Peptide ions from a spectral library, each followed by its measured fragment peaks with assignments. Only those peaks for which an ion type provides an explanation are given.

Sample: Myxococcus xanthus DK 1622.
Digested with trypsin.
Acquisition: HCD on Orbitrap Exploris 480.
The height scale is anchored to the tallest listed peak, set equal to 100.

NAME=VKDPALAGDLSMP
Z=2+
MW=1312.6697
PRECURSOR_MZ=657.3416
#, Mass, INTENSITY [%], annotation
1, 1198.614, 100, b12
2, 1067.571, 96, b11
3, 1049.564, 52, b11-18
4, 1180.605, 32, b12-18
5, 624.370, 27, b6
6, 525.278, 27, b11-18^2+
7, 695.414, 24, b7
8, 867.462, 23, b9
9, 980.541, 21, b10
10, 343.200, 20, b3
11, 397.209, 12, internal DPAL
12, 357.178, 10, internal LAGD
13, 534.293, 9, b11^2+
Match confidence: secure, 99%

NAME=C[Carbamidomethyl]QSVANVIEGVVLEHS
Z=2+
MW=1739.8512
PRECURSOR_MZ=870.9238
#, Mass, INTENSITY [%], annotation
1, 1266.667, 100, y12
2, 982.519, 86, y9
3, 289.096, 85, b2
4, 1195.630, 60, y11
5, 1452.772, 55, y14
6, 457.187, 54, b4-18
7, 358.117, 49, b3-18
8, 376.128, 49, b3
9, 740.394, 48, y7
10, 584.303, 36, y5
11, 485.235, 34, y4
12, 1081.588, 33, y10
13, 742.316, 24, b7-17
14, 1365.739, 23, y13
15, 759.344, 18, b7
16, 861.931, 17, precursor-18^2+
17, 372.150, 16, y3
18, 272.070, 15, b2-17
19, 643.245, 13, b6-17
20, 475.197, 13, b4
21, 546.234, 12, b5
22, 683.375, 11, y6
23, 660.278, 8, b6
24, 528.222, 8, b5-18
25, 1435.749, 8, y14-17
26, 447.202, 8, a4
Match confidence: probable, 90%